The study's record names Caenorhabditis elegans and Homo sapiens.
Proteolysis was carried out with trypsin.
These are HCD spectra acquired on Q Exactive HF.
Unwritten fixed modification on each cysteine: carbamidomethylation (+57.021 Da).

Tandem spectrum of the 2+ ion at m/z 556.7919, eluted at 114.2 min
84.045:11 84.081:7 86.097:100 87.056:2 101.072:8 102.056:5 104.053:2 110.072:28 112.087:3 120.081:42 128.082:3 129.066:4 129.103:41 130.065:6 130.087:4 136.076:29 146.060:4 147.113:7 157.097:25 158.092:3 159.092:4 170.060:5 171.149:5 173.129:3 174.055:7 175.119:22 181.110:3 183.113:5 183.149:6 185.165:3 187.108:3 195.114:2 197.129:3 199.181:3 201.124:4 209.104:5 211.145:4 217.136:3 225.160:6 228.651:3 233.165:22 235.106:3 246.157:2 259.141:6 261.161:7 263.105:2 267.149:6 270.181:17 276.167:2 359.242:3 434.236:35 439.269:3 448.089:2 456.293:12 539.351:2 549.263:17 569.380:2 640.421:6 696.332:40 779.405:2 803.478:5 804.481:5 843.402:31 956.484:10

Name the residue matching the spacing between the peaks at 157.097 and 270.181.
That is a gap of 113.084, so it matches leucine or isoleucine (L/I) (residue mass 113.084).

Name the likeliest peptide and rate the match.
GVLFFDGTTR, confident, 99%

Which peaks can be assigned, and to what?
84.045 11 ?
84.081 7 ?
86.097 100 imm L/I
87.056 2 ?
101.072 8 ?
102.056 5 ?
104.053 2 ?
110.072 28 ?
112.087 3 imm R-NH3
120.081 42 imm F
128.082 3 ?
129.066 4 ?
129.103 41 a2
130.065 6 ?
130.087 4 ?
136.076 29 ?
146.060 4 ?
147.113 7 ?
157.097 25 b2
158.092 3 y1-NH3
159.092 4 ?
170.060 5 ?
171.149 5 ?
173.129 3 ?
174.055 7 ?
175.119 22 y1
181.110 3 ?
183.113 5 ?
183.149 6 ?
185.165 3 ?
187.108 3 ?
195.114 2 ?
197.129 3 ?
199.181 3 ?
201.124 4 ?
209.104 5 ?
211.145 4 ?
217.136 3 ?
225.160 6 ?
228.651 3 ?
233.165 22 int(LF-CO)
235.106 3 int(FD-CO)
246.157 2 ?
259.141 6 y2-NH3
261.161 7 int(LF)
263.105 2 int(FD)
267.149 6 ?
270.181 17 b3
276.167 2 y2
359.242 3 ?
434.236 35 y4
439.269 3 ?
448.089 2 ?
456.293 12 ?
539.351 2 ?
549.263 17 y5
569.380 2 ?
640.421 6 ?
696.332 40 y6
779.405 2 ?
803.478 5 ?
804.481 5 ?
843.402 31 y7
956.484 10 y8

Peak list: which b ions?
b2 and b3.